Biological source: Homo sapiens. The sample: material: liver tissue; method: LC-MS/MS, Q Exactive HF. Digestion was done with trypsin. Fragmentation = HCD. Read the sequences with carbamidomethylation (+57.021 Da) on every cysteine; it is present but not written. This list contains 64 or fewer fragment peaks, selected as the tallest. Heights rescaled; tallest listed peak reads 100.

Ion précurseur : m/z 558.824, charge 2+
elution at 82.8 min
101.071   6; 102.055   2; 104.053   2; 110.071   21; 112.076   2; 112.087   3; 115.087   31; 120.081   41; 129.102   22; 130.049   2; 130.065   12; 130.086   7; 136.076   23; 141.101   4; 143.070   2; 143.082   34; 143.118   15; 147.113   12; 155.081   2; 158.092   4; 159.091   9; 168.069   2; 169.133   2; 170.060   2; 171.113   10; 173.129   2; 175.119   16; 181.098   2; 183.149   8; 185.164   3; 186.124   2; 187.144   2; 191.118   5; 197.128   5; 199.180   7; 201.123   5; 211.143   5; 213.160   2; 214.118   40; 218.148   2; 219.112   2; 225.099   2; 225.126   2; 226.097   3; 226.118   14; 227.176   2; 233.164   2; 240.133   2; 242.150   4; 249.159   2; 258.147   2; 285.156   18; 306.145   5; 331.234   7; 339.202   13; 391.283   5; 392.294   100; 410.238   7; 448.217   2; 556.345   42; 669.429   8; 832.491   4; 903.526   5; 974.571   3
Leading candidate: [Carbamyl]-VAAYIPQLAK
Probability: 99%
Modified residues: carbamylation on the N-terminus; Elemental formula: C52H85N13O14; Organism: Homo sapiens
Peaks accounted for: 101.071 is Q immonium | 115.087 is a1 | 129.102 is y1-H2O | 130.086 is y1-NH3 | 136.076 is Y immonium | 143.082 is b1 | 147.113 is y1 | 186.124 is a2 | 201.123 is y2-NH3 | 214.118 is b2 | 218.148 is y2 | 285.156 is b3 | 306.145 is int. AAY | 331.234 is y3 | 339.202 is int. IPQ | 410.238 is int. PQLA | 448.217 is b4 | 556.345 is y5 | 669.429 is y6 | 832.491 is y7 | 903.526 is y8 | 974.571 is y9